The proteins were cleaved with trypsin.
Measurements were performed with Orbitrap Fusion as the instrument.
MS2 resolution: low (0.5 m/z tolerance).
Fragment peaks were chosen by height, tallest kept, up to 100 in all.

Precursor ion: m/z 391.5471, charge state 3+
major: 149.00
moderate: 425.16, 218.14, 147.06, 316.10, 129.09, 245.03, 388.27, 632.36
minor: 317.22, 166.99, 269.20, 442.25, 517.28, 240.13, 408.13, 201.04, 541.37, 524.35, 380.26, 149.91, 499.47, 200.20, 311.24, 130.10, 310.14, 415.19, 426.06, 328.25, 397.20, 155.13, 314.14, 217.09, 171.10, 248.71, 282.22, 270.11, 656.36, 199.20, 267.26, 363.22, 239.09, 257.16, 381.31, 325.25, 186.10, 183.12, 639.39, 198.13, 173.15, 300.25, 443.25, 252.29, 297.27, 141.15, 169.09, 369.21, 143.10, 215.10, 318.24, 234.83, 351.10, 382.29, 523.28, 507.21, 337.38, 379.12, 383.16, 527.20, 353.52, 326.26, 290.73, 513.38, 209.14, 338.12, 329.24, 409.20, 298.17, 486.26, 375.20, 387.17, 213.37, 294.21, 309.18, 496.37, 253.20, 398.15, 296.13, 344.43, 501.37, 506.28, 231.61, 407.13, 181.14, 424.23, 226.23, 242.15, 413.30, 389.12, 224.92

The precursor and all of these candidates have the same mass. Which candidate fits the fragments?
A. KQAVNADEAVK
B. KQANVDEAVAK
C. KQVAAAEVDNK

B, namely KQANVDEAVAK.

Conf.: 0.99
Fragment matches: 129.09 y1-H2O or b2^2, 147.06 y1, 218.14 y2, 240.13 b2-NH3, 257.16 b2, 328.25 b3, 388.27 y4, 389.12 y4+i, 425.16 b4-NH3, 426.06 b4-NH3+i, 442.25 b4, 443.25 b4+i, 517.28 y5, 541.37 b5, 632.36 y6, 656.36 b6